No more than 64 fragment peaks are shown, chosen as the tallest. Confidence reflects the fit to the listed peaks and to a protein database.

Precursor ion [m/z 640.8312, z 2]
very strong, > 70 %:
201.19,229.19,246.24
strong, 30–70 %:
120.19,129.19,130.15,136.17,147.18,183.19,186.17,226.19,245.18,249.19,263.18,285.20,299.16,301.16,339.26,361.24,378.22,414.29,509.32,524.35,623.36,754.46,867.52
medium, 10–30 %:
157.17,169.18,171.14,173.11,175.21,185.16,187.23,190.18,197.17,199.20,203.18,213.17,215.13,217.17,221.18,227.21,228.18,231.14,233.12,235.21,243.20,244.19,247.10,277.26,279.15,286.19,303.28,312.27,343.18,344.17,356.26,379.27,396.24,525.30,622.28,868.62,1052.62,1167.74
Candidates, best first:
1. IDGQLMVYDVK (high)
Mods: none; Matched intensity: 47%; Cleavages seen: 10 of 10; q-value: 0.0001; Taxon: Apis mellifera; Precursor neutral mass: 1279.648 Da; Order not fixed by the main ion series: none
Ion assignments: 246.24 is y2, 229.19 is b2, 201.19 is a2, 623.36 is y5, 524.35 is y4, 136.17 is imm(Y), 147.18 is y1, 129.19 is y1-H2O, 754.46 is y6, 414.29 is b4, 361.24 is y3, 867.52 is y7, 509.32 is b5-H2O, 303.28 is y5-H2O 2+, 344.17 is y3-NH3, 1167.74 is y10, 396.24 is b4-H2O, 525.30 is y4 isotope, 868.62 is y7 isotope, 228.18 is y2-H2O, 312.27 is y5 2+, 286.19 is b3, 1052.62 is y9, 343.18 is y3-H2O

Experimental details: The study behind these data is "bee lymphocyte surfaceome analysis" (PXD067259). The sample originates from Apis mellifera. Recorded for this sample: material: hemocytes; extract: cell-surface tryptic shaving peptides. Enzyme used for proteolysis: trypsin. Fragmentation was carried out by HCD, with Orbitrap Exploris 240 as the instrument. MS2 resolution: low (0.5 m/z tolerance).